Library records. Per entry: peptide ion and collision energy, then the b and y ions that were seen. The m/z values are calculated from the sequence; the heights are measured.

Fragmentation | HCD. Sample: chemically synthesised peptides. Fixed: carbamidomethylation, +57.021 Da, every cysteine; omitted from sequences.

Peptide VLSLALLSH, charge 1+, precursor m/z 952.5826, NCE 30
156.077 36 y(1)
213.160 25 b(2)
243.109 100 y(2)
300.192 10 b(3)
356.193 41 y(3)
469.277 28 y(4)
484.313 58 b(5)
540.314 18 y(5)
597.397 58 b(6)
710.481 21 b(7)
740.430 23 y(7)

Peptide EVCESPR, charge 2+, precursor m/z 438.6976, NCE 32
175.119 24 y(1)
229.118 3 b(2)
272.172 25 y(2)
324.642 18 y(5)++
359.204 48 y(3)
374.176 2 y(6)++
488.246 47 y(4)
648.277 100 y(5)
747.345 3 y(6)

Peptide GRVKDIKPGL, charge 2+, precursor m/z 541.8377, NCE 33
132.102 1 y(1)
189.123 2 y(2)
214.130 2 b(2)
286.176 93 y(3)
399.253 9 b(7)++
414.271 6 y(4)
441.293 2 b(4)
447.780 13 b(8)++
476.290 5 b(9)++
527.355 6 y(5)
556.320 43 b(5)
669.404 10 b(6)
797.499 100 b(7)

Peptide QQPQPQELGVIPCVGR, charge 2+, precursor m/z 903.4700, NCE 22
232.140 5 y(2)
257.124 22 b(2)
354.177 3 b(3)
482.236 9 b(4)
588.292 60 y(5)
662.856 16 y(12)++
701.376 16 y(6)
775.411 100 y(14)++
839.441 2 y(15)++
857.466 14 y(8)
949.474 3 b(8)
970.550 7 y(9)
1099.593 4 y(10)
1105.564 4 b(10)
1218.648 13 b(11)
1324.704 29 y(12)
1549.816 23 y(14)

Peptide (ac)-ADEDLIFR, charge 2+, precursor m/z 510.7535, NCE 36
175.119 59 y(1)
229.082 29 b(2)
322.187 79 y(2)
358.124 6 b(3)
435.271 64 y(3)
473.151 17 b(4)
548.355 68 y(4)
663.382 100 y(5)
792.425 28 y(6)
907.452 36 y(7)

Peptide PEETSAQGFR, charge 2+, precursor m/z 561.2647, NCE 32
175.119 16 y(1)
227.103 60 b(2)
356.145 22 b(3)
379.209 10 y(3)
457.193 5 b(4)
507.267 12 y(4)
544.225 3 b(5)
578.305 16 y(5)
665.337 34 y(6)
766.384 50 y(7)
895.427 100 y(8)
1024.469 64 y(9)

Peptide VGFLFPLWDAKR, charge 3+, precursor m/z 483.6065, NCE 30
157.097 13 b(2)
175.119 7 y(1)
303.214 1 y(2)
304.166 13 b(3)
338.182 3 y(5)++
374.251 11 y(3)
394.724 5 y(6)++
417.250 2 b(4)
443.251 100 y(7)++
489.278 14 y(4)
516.785 59 y(8)++
564.318 3 b(5)
573.327 7 y(9)++
646.861 3 y(10)++
675.357 46 y(5)
788.441 16 y(6)
885.494 88 y(7)
1032.562 14 y(8)
1145.647 2 y(9)

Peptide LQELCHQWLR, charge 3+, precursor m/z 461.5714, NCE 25
175.119 5 y(1)
242.150 20 b(2)
288.203 3 y(2)
370.204 6 y(5)++
371.193 4 b(3)
450.219 18 y(6)++
474.282 8 y(3)
506.761 18 y(7)++
571.282 100 y(8)++
602.341 10 y(4)
635.311 40 y(9)++
739.400 8 y(5)
899.430 5 y(6)
1012.515 2 y(7)

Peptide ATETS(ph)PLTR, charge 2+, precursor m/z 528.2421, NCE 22
173.092 63 b(2)
175.119 31 y(1)
276.167 14 y(2)
302.135 16 b(3)
403.182 17 b(4)
442.200 65 y(7)++
486.303 44 y(4)
492.724 57 y(8)++
653.302 40 y(5)
754.349 100 y(6)
883.392 88 y(7)

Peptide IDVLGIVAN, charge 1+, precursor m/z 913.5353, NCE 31
133.061 8 y(1)
204.098 12 y(2)
229.118 15 b(2)
303.166 7 y(3)
328.187 52 b(3)
416.250 2 y(4)
441.271 8 b(4)
473.272 2 y(5)
498.292 100 b(5)
611.376 26 b(6)
710.445 5 b(7)
781.482 2 b(8)

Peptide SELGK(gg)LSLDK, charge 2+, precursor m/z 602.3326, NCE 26
147.113 10 y(1)
217.082 77 b(2)
262.140 15 y(2)
330.166 17 b(3)
375.224 9 y(3)
387.187 4 b(4)
409.243 3 y(6)++
437.753 4 y(7)++
462.256 26 y(4)
494.295 100 y(8)++
558.817 6 y(9)++
575.340 36 y(5)
629.325 15 b(5)
742.409 13 b(6)
817.478 15 y(6)
829.441 5 b(7)
874.499 92 y(7)
942.525 7 b(8)
987.583 64 y(8)
1057.552 8 b(9)

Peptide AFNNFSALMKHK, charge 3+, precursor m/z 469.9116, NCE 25
147.113 3 y(1)
219.113 15 b(2)
284.172 5 y(2)
333.156 1 b(3)
407.734 3 y(7)++
412.267 2 y(3)
481.268 7 y(8)++
538.289 15 y(9)++
543.307 3 y(4)
595.311 100 y(10)++
656.391 3 y(5)
668.845 18 y(11)++
727.428 4 y(6)
814.460 8 y(7)
961.529 3 y(8)

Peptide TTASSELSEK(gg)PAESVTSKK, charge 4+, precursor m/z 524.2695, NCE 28
147.113 15 y(1)
203.103 41 b(2)
275.208 5 y(2)
325.198 14 y(6)++
361.172 6 b(4)
362.240 6 y(3)
463.287 42 y(4)
468.916 14 y(12)+++
473.764 32 y(9)++
506.611 6 y(13)+++
562.356 8 y(5)
577.246 8 b(6)
578.635 15 y(15)+++
594.833 26 y(10)++
607.646 15 y(16)+++
631.325 33 y(17)+++
649.388 27 y(6)
659.354 28 y(11)++
702.870 100 y(12)++
759.412 50 y(13)++
778.430 10 y(7)
823.933 26 y(14)++
849.468 9 y(8)
867.449 47 y(15)++
910.965 31 y(16)++
946.520 51 y(9)

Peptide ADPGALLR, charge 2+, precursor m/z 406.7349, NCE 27
175.119 2 y(1)
187.071 6 b(2)
288.203 1 y(2)
313.703 100 y(6)++
401.287 3 y(3)
472.324 6 y(4)
529.346 24 y(5)
626.398 21 y(6)